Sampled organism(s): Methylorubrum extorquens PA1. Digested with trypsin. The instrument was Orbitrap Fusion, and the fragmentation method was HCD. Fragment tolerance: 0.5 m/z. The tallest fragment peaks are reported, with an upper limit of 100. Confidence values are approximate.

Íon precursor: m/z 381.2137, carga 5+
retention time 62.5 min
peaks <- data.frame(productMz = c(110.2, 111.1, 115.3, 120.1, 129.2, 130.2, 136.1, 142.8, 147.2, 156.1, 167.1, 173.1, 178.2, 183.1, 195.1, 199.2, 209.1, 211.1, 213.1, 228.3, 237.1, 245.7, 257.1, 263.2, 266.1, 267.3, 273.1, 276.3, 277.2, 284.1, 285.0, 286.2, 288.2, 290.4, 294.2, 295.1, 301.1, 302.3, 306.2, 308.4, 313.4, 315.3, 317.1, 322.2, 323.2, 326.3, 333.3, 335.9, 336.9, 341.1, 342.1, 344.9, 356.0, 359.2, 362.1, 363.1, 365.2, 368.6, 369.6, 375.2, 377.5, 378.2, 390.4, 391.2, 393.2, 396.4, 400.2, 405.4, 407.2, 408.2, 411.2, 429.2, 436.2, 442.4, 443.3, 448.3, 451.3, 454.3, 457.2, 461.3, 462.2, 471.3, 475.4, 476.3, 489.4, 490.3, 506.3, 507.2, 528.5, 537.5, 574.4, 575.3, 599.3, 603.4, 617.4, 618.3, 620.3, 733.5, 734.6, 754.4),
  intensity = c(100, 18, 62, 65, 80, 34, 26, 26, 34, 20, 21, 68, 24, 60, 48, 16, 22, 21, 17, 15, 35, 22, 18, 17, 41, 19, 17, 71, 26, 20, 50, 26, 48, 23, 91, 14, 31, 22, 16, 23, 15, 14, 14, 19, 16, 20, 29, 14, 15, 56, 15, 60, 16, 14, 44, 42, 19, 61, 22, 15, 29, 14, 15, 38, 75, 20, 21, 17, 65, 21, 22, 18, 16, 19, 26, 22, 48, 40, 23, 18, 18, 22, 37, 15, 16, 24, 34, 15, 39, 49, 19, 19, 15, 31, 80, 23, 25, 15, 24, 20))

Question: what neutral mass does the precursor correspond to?
Computed: 1901.032 Da. Method: (m/z − 1.00728) × 5.

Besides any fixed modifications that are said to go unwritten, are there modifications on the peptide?
Negative.

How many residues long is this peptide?
It has 17 residues.

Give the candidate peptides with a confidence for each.
IGVHVPLIGDFHYIGHK
Chance of being right: 99%

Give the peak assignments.
imm H at 110.2, imm F at 120.1, imm Y at 136.1, y1+ at 147.2, y2-H2O+ at 266.1, y2+ at 284.1, y3+ at 341.1, b4+ at 407.2, b4+ isotope at 408.2, y4+ at 454.3, b5+ at 506.3, b5+ isotope at 507.2, y9++ at 537.5, b6+ at 603.4, y5+ at 617.4, y5+ isotope at 618.3, y6+ at 754.4